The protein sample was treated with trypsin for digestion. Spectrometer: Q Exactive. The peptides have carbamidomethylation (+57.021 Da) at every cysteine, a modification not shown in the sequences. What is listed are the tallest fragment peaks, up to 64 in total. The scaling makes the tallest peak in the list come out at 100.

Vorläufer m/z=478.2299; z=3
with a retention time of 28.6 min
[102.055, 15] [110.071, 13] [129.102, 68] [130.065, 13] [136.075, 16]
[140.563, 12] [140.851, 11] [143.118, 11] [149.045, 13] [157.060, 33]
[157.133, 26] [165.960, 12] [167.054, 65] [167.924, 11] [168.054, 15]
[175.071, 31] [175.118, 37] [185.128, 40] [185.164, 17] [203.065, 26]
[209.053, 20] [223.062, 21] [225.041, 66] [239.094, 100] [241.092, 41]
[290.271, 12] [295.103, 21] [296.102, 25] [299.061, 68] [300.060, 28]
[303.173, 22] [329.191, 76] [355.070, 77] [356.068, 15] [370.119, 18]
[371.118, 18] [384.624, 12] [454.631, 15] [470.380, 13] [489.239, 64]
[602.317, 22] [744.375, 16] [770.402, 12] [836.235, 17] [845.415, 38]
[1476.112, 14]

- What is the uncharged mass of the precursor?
  1431.668 Da, calculated as (m/z − 1.00728) × 3.

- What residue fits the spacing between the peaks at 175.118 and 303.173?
  Delta = 128.055; match: glutamine (Q) (residue mass 128.059).

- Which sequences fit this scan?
  1) SDEGAKGWIGEQR | very high, 99%

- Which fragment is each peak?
  102.055 imm(E), 175.071 a2, 175.118 y1, 203.065 b2, 303.173 y2, 371.118 b4-H2O, 489.239 y4, 602.317 y5, 770.402 y6-H2O, 845.415 y7

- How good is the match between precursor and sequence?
  Error -4.5 ppm vs. calculated m/z 478.2320.

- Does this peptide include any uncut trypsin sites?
  n = 1; after K6.

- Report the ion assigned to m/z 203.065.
  The ion b2 gives the peak at m/z 203.065; it corresponds to the first 2 residues (SD), charge 1+.